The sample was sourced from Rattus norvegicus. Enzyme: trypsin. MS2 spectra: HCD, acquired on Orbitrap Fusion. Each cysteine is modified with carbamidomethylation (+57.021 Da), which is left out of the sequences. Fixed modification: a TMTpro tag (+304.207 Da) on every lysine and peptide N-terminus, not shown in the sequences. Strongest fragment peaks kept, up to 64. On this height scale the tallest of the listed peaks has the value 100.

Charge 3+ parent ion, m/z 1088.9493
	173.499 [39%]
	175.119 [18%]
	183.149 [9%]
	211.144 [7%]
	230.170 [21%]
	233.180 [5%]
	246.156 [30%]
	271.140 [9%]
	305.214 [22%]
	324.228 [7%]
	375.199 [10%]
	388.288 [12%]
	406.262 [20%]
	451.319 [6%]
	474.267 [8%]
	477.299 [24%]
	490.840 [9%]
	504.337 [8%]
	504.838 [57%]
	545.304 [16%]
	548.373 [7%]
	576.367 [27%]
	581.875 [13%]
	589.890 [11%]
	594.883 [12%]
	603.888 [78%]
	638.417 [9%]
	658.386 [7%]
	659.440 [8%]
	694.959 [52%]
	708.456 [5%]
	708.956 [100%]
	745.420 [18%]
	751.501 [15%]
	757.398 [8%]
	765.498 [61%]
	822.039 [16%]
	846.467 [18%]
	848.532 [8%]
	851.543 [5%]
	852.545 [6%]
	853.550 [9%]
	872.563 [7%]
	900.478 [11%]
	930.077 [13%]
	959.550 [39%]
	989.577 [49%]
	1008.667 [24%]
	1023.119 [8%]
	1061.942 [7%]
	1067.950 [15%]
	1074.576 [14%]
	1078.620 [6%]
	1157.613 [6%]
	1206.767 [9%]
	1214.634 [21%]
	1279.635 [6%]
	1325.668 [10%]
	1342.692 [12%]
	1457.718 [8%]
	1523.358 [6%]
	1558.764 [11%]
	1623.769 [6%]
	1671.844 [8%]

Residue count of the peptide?
25 amino acid residues.

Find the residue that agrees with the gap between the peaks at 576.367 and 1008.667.
gap=432.300; residue=lysine (K) with a TMTpro tag; residue mass=432.302

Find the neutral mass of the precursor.
Result 3263.826 Da; calc: (m/z − 1.00728) × 3.

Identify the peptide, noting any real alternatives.
TAVKPTPIILTDQGM[Oxidation]DLTSLAVEAR
Chance of being right: 99%

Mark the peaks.
175.12 [y1], 246.16 [y2], 375.20 [y3], 474.27 [y4], 545.30 [y5], 658.39 [y6], 745.42 [y7], 846.47 [y8], 959.55 [y9], 1074.58 [y10], 406.26 [b1], 477.30 [b2], 576.37 [b3], 1008.67 [b4], 504.84 [b4 2+], 1206.77 [b6], 603.89 [b6 2+], 708.96 [b8 2+], 765.50 [b9 2+], 822.04 [b10 2+], 872.56 [b11 2+], 930.08 [b12 2+], 1157.61 [y11-CH4SO], 1214.63 [y12-CH4SO], 1342.69 [y13-CH4SO], 1457.72 [y14-CH4SO], 1558.76 [y15-CH4SO], 1671.84 [y16-CH4SO], 594.88 [b6-H2O 2+], 548.37 [a3], 183.15 [PI-CO internal], 211.14 [PI internal], 324.23 [PII internal], 305.21 [tag ion]

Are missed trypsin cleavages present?
Missed sites: 0.

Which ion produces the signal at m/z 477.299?
You are looking at b2 at m/z 477.299, which corresponds to the first 2 residues (TA), charge 1+.